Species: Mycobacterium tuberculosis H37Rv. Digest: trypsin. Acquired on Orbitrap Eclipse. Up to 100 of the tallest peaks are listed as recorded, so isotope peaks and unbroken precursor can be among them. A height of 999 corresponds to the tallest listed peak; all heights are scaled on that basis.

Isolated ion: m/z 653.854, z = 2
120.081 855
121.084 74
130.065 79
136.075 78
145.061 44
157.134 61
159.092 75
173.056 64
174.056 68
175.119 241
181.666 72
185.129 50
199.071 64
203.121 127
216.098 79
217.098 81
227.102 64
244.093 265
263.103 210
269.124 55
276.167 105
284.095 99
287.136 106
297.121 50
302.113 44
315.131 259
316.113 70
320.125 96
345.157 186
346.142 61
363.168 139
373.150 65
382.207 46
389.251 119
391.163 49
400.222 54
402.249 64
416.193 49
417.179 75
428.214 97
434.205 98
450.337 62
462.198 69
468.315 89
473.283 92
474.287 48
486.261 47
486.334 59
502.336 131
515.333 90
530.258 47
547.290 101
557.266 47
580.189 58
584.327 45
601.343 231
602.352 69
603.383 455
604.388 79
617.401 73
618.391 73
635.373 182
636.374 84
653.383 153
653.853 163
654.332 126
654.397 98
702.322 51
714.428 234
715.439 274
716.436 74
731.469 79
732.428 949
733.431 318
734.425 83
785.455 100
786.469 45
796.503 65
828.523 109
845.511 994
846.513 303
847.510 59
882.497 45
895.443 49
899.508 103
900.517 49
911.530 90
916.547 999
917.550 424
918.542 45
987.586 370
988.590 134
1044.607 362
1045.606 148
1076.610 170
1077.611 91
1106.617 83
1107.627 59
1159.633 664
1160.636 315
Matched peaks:
- 175.119: y1
- 276.167: y2
- 389.251: y3
- 502.336: y4
- 603.383: y5
- 732.428: y6
- 845.511: y7
- 916.547: y8
- 987.586: y9
- 1044.607: y10
- 1159.633: y11
- 263.103: b2
- 320.125: b3
- 391.163: b4
- 462.198: b5
- 302.113: b3-H2O
- 373.150: b4-H2O
- 363.168: a4
- 434.205: a5
- 653.853: parent++
- 145.061: internal-N[Deamidated]G-CO
- 157.134: internal-AL-CO
- 173.056: internal-N[Deamidated]G
- 185.129: internal-AL
- 244.093: internal-N[Deamidated]GA
- 315.131: internal-N[Deamidated]GAA
- 120.081: immonium F
- 121.084: immonium F isotope
- 604.388: y5 isotope
- 733.431: y6 isotope
- 846.513: y7 isotope
- 847.510: y7 2nd isotope
- 917.550: y8 isotope
- 988.590: y9 isotope
- 1045.606: y10 isotope
- 1160.636: y11 isotope
Match: FN[Deamidated]GAALETLLTR 99%
Chemical formula: C58H95N15O19
Calculated monoisotopic mass: 1305.6929 Da
Protein: Protein translocase subunit SecA 1 (secA1, P9WGP5)
Location: 594-605
Taxon: Mycobacterium tuberculosis
Order not shown by the fragments: none